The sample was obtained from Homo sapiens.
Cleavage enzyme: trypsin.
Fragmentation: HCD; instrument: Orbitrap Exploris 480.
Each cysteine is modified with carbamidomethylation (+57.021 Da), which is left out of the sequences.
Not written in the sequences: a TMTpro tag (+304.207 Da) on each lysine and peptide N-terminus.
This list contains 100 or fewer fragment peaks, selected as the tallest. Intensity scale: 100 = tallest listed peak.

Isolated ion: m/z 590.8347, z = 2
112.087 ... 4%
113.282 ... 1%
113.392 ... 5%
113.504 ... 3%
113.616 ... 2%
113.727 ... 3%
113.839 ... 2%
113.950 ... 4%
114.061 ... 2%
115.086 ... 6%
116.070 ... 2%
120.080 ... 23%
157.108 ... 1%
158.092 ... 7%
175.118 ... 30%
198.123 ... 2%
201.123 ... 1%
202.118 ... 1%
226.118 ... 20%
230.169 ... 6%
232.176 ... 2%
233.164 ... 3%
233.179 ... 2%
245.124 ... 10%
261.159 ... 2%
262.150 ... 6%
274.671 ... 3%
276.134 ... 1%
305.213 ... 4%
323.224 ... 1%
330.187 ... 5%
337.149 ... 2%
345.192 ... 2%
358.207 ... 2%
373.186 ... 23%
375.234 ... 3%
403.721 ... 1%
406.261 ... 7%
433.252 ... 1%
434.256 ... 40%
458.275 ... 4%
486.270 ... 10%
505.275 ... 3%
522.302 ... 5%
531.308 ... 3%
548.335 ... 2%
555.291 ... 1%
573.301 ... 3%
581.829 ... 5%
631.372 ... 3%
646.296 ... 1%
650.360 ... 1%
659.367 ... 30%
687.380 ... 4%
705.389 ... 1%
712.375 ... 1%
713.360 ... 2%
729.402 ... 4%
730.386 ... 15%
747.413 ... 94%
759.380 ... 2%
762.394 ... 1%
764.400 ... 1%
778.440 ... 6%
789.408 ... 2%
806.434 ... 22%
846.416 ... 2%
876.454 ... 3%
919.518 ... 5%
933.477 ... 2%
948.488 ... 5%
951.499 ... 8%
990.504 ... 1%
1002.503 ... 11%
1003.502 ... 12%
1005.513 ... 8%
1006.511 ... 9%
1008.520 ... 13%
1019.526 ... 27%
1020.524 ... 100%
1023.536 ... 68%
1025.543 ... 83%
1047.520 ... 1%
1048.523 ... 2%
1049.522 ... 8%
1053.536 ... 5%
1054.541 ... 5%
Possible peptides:
- Q[+0.9840]PQFISR (firm, 99%)
PTMs: deamidation on Q1
Intensity explained: 44%
Cleavages seen: 6 of 6
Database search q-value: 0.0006
Residues whose order the peaks leave open: none
Annotation: imm R-17 112.087, imm F 120.080, y(1)-18 157.108, y(1)-17 158.092, y(1) 175.118, y(2)-17 245.124, y(2) 262.150, whole tag 305.213, y(3)-17 358.207, internal-PQF 373.186, y(3) 375.234, a(1) 406.261, b(1) 434.256, internal-PQFI 486.270, y(4)-17 505.275, y(4) 522.302, b(2) 531.308, internal-PQFIS 573.301, precursor-18^2+ 581.829, a(3) 631.372, y(5) 650.360, b(3) 659.367, y(6)-18 729.402, y(6)-17 730.386, y(6) 747.413, a(4) 778.440, b(4)-17 789.408, b(4) 806.434, b(5) 919.518